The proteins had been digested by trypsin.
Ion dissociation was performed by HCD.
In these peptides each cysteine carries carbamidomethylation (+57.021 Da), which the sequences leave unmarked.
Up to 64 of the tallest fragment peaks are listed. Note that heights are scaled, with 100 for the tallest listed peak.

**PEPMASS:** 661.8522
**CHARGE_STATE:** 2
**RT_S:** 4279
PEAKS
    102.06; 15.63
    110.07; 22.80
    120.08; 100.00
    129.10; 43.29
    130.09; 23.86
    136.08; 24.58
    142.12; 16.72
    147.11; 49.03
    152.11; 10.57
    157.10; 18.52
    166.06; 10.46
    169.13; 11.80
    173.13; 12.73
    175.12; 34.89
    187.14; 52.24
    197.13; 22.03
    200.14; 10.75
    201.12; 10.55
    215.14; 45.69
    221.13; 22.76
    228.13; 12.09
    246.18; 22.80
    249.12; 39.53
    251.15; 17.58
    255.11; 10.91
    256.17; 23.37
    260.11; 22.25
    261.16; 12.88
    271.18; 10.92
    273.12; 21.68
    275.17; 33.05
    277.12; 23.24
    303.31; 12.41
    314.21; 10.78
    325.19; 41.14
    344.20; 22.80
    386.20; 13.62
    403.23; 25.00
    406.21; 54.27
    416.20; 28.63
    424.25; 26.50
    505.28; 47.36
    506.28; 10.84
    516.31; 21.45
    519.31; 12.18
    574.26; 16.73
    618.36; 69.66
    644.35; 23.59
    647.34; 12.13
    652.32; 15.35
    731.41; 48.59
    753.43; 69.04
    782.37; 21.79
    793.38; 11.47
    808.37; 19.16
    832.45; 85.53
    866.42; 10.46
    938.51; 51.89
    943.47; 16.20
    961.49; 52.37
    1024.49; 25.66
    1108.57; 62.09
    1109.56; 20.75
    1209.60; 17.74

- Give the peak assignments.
  147.11: y1, 275.17: y3, 403.23: y4, 516.31: y5, 731.41: y7, 832.45: y8, 961.49: y9, 1108.57: y10, 215.14: b2, 129.10: y1-18, 130.09: y1-17, 200.14: y2-18, 201.12: y2-17, 386.20: y4-17, 197.13: b2-18, 344.20: b3-18, 187.14: a2, 102.06: immonium E, 120.08: immonium F

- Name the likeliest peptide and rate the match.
  #1 LTFETSQLQGAK	99%

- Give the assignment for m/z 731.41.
  The peak at m/z 731.41 comes from y7, that is, the last 7 residues (SQLQGAK), charge 1+.

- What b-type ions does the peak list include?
  b2.

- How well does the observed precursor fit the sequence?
  m/z (calc) = 661.8512; error = +1.6 ppm.